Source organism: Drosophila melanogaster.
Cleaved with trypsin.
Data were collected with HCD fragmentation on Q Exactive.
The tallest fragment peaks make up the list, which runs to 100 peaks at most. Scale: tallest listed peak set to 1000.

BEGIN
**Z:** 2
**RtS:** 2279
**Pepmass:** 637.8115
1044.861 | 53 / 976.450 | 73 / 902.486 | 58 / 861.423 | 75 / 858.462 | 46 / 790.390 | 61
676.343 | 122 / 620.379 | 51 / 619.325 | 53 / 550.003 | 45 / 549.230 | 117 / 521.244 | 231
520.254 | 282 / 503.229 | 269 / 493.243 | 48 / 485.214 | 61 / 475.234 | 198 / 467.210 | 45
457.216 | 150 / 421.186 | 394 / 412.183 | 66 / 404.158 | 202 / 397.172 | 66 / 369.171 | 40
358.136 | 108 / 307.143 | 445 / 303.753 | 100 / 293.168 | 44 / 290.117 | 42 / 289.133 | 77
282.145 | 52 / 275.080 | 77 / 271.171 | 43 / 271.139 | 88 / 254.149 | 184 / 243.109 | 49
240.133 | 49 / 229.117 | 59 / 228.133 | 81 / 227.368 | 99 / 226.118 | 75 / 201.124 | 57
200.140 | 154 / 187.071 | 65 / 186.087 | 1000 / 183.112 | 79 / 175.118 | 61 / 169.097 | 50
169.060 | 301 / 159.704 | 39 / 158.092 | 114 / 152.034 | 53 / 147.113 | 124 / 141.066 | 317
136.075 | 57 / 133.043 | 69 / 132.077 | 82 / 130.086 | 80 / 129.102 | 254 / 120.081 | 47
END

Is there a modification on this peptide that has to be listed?
Yes, carbamidomethylation on C11.

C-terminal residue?
Lysine, i.e. K.

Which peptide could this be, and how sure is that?
ANIDANGVVNC(cam)K [99%]

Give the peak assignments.
y1-18 129.102
y1-17 130.086
imm. C(cam) 133.043
y1 147.113
a2 158.092
b2-17 169.060
b2 186.087
DA internal 187.071
NI-28 internal 200.140
ID-28 internal 201.124
NI internal 228.133
ID internal 229.117
ANG internal 243.109
NGV internal 271.139
NC(cam) internal 275.080
b3-17 282.145
y2-18 289.133
y2-17 290.117
y2 307.143
DANG internal 358.136
b4-17 397.172
y3-17 404.158
y3 421.186
y4-17 503.229
y4 520.254
y5 619.325
y6 676.343
y7 790.390
y8 861.423
y9 976.450

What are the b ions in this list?
b2.

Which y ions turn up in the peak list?
y1, y2, y3, y4, y5, y6, y7, y8 and y9.